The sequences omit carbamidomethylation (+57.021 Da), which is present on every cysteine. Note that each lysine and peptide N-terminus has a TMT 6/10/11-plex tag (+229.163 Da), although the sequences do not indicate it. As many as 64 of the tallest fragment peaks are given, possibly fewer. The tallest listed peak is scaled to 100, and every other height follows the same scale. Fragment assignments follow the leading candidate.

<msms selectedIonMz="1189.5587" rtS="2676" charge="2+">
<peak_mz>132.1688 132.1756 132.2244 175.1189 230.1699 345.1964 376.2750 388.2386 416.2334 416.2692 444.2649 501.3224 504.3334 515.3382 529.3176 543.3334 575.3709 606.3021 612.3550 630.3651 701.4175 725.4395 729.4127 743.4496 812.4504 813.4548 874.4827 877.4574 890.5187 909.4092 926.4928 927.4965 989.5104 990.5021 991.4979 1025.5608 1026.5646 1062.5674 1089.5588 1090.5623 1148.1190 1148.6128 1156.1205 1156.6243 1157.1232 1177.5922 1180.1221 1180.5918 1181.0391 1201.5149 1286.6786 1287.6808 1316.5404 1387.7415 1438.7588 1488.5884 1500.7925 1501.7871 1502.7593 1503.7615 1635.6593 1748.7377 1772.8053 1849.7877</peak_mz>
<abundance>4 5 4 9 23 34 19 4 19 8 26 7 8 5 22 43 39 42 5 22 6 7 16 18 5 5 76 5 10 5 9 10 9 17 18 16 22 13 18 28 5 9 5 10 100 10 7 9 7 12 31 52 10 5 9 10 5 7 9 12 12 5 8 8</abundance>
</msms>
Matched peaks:
ion	m/z
y1	175.1189
y5	606.3021
y8	909.4092
y10	1201.5149
y11	1316.5404
y13	1488.5884
y14	1635.6593
y15	1748.7377
y16	1849.7877
b1	345.1964
b2	416.2334
b3	529.3176
b4	630.3651
b5	743.4496
b6	890.5187
b8	1062.5674
b9	1177.5922
b14	1772.8053
b4-H2O	612.3550
b5-H2O	725.4395
a2	388.2386
a3	501.3224
prec-NH3 2+	1181.0391
intact tag	230.1699
Rank 1: DAITIFGDDYETSDGTCIR
Match probability: 0.99
Modifications: only the fixed ones | Calculated mass: 2377.0947 Da | Mass error: +3.4 ppm | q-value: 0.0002 | From protein: UDP-glucose 4-epimerase (galE, A0ABX6NNA8) | Species: Oceanidesulfovibrio marinus | Order not fixed by the main ion series: G7-D8, Y10-E11, T12-D14, G15-I18
Probable second peptide in the scan: DVVWM[Oxidation]NVPSIDPSDAQK, charge 2, m/z 1188.12; its peaks: y1 376.2750, b2 444.2649, y2 504.3334, b3 543.3334, y3 575.3709, b4 729.4127, y6 874.4827, y7 989.5104, b7 1089.5588, y10 1286.6786

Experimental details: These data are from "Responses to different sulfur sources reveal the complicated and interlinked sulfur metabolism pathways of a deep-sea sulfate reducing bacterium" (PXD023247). Species sampled: Oceanidesulfovibrio marinus. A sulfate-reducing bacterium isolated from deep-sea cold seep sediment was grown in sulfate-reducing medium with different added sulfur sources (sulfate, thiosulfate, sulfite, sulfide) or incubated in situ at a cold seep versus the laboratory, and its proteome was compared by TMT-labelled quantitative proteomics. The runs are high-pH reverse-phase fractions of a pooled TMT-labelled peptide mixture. Conditions of this sample: run type: fraction series; strain: CS1; material: cells. Digestion enzyme: trypsin. Acquisition: HCD on Q Exactive Plus.